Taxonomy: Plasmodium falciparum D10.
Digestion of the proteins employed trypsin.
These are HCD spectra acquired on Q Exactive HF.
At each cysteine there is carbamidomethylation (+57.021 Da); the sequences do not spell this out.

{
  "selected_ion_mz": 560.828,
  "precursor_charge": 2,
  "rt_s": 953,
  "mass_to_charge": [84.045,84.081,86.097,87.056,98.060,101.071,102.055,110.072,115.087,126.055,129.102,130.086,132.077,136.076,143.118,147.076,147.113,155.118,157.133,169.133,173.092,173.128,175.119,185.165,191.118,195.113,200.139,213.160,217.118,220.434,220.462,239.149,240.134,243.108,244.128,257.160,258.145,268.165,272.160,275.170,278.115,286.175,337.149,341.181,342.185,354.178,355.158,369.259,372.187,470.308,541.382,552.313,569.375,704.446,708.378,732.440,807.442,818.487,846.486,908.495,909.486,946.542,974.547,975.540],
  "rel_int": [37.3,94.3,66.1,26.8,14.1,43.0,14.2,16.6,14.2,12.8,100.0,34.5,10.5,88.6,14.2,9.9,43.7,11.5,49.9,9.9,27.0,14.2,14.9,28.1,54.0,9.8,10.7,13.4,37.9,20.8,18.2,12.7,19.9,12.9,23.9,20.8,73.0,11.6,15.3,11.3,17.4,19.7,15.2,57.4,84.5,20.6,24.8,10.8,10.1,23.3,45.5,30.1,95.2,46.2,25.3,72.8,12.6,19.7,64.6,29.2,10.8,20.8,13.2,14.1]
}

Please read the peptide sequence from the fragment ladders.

The neutral mass of the precursor (m/z 560.828, 2+) is 1119.641 Da.

b series, read from the N-terminus, beginning at a proton (1.007):
b ion 369.259: +368.252 = a gap (residues unknown)
b ion 470.308: +101.049 = T
b ion 569.375: +99.067 = V
b ion 732.440: +163.065 = Y
b ion 846.486: +114.046 = N
b ion 974.547: +128.061 = Q
MH+ - H2O - last b ion: 128.09 = K

Partial sequence: <gap 368.252>TVYNQK.

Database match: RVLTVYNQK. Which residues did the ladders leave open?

The gap of 368.252 is RVL, calculated 368.254.
Total: 1119.640 Da calculated, 1119.641 Da from the precursor.

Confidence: high
Fragment assignments:
- 84.045: imm Q-NH3
- 84.081: imm K-NH3
- 86.097: imm L/I
- 87.056: imm N
- 101.071: imm Q
- 129.102: y1-H2O
- 130.086: y1-NH3
- 136.076: imm Y
- 147.113: y1
- 239.149: b2-NH3
- 257.160: y2-H2O
- 258.145: y2-NH3
- 275.170: y2
- 369.259: b3
- 372.187: y3-NH3
- 470.308: b4
- 541.382: a5
- 552.313: prec-NH3²⁺
- 569.375: b5
- 704.446: a6
- 732.440: b6
- 818.487: a7
- 846.486: b7
- 946.542: y8-H2O
- 974.547: b8